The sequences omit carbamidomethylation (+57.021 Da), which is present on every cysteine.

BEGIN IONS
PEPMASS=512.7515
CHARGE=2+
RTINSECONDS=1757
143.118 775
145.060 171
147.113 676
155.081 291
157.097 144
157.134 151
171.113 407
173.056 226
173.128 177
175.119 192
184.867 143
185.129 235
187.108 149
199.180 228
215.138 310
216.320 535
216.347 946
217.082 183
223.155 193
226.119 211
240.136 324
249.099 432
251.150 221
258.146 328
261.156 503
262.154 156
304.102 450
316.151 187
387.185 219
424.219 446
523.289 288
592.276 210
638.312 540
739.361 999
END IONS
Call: DGLTDVYNK 99%
Modifications: none | Chemical formula: C44H69N11O17 | Theoretical neutral mass: 1023.4873 Da | Mass error: +1.1 ppm | Share of listed intensity explained: 39% | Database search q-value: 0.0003 | Protein match: Acetyl-CoA acetyltransferase, mitochondrial (ACAT1, Q29RZ0) | Organism: Bos taurus | Neutral mass: 1023.488 Da
Fragment matches:
a2 145.060
y1 147.113
b2 173.056
a3 258.146
y2 261.156
int TDV 316.151
b4 387.185
y3 424.219
y4 523.289
y5 638.312
y6 739.361

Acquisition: Source species: Bos taurus. The sample: material: anterior pituitary; time: 21 weeks of age. The peptides come from proteins digested with trypsin. The measurements used Q Exactive HF as the mass spectrometer and HCD for fragmentation.